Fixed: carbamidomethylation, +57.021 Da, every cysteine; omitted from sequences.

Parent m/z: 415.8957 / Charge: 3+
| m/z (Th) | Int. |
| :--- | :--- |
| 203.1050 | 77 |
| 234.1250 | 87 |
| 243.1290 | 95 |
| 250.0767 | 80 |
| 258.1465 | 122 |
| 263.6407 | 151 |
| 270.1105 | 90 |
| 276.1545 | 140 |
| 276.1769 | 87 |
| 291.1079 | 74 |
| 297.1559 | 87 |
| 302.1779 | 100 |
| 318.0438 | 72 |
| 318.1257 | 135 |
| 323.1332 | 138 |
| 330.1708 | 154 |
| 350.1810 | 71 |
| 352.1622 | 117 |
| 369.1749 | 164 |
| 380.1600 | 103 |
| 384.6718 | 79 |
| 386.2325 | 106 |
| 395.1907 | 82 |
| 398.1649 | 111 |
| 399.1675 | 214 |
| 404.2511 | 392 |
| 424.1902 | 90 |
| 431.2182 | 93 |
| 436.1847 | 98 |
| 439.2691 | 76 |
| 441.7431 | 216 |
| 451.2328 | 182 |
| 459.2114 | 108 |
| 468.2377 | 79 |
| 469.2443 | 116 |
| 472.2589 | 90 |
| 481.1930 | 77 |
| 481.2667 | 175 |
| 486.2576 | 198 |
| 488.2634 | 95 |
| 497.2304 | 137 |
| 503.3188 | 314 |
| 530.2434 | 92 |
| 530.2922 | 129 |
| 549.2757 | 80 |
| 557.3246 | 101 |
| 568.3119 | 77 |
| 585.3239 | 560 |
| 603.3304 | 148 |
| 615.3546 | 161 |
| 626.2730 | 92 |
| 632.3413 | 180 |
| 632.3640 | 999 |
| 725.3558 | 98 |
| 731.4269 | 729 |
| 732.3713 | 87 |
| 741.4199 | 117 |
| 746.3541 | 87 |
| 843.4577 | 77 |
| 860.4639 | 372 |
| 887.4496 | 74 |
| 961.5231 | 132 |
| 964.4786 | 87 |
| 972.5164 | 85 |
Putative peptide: VGGATEVEVKEK [99%]
Calculated monoisotopic mass: 1244.6612 Da
Error: +3.2 ppm
Share of listed intensity explained: 43%
Cleavages seen: 7 of 11
Species: Brucella abortus
Fragment ions:
- 276.1545: y2
- 404.2511: y3
- 503.3188: y4
- 632.3640: y5
- 731.4269: y6
- 860.4639: y7
- 961.5231: y8
- 481.2667: y8^2
- 258.1465: y2-H2O
- 386.2325: y3-H2O
- 843.4577: y7-NH3
- 472.2589: y8-H2O^2
- 497.2304: b6-H2O
- 725.3558: b8-H2O
- 459.2114: int(TEVE)
- 486.2576: int(EVKE)

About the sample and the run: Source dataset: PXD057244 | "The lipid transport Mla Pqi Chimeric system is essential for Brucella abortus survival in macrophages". The sample was obtained from Brucella abortus. The sample: material: cell lysate; extract: Strep-tag affinity pull-down of MpcA (MagStrep XT beads). Protease for the digest: trypsin. Instrument of acquisition: timsTOF Pro.